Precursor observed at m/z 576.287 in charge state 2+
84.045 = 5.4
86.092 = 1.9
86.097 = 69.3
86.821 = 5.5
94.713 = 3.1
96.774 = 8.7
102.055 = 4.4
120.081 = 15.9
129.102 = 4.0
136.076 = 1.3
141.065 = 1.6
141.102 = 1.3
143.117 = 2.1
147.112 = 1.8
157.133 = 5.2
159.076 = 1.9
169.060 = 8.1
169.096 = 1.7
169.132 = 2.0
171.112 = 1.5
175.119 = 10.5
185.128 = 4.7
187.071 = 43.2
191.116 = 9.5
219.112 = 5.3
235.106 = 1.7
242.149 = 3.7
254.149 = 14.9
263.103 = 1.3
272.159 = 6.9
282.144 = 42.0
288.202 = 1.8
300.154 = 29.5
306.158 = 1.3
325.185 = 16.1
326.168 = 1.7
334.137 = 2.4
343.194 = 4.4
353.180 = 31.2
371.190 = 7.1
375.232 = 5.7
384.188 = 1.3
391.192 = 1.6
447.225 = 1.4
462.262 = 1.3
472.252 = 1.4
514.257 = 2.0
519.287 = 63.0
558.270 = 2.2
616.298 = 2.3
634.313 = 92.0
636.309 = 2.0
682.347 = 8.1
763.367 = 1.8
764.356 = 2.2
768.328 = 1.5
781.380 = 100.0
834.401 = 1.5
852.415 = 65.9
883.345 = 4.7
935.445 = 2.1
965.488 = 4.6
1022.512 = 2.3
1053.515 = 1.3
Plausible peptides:
1. EGLAFDGSSIR (confidence 99%)
Intensity explained: 87%
Peaks accounted for: 84.05 = E-H2O immonium | 86.10 = L/I immonium | 102.06 = a(1) | 120.08 = F immonium | 143.12 = int. GL-CO | 157.13 = int. LA-CO | 159.08 = a(2) | 169.06 = b(2)-H2O | 171.11 = int. GL | 175.12 = y(1) | 185.13 = int. LA | 187.07 = b(2) | 191.12 = int. AF-CO | 219.11 = int. AF | 235.11 = int. FD-CO | 242.15 = int. GLA | 263.10 = int. FD | 272.16 = a(3) | 282.14 = b(3)-H2O | 288.20 = y(2) | 300.15 = b(3) | 334.14 = int. AFD | 343.19 = a(4) | 353.18 = b(4)-H2O | 371.19 = b(4) | 375.23 = y(3) | 391.19 = y(7)++ | 462.26 = y(4) | 519.29 = y(5) | 616.30 = y(6)-H2O | 634.31 = y(6) | 763.37 = y(7)-H2O | 764.36 = y(7)-NH3 | 781.38 = y(7) | 834.40 = y(8)-H2O | 852.42 = y(8) | 965.49 = y(9) | 1022.51 = y(10)

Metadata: Conditions of this sample: organism: Synechococcus; treatment: cyanophage infection. Protein digestion was performed with trypsin. Fragmentation: HCD; instrument: Q Exactive.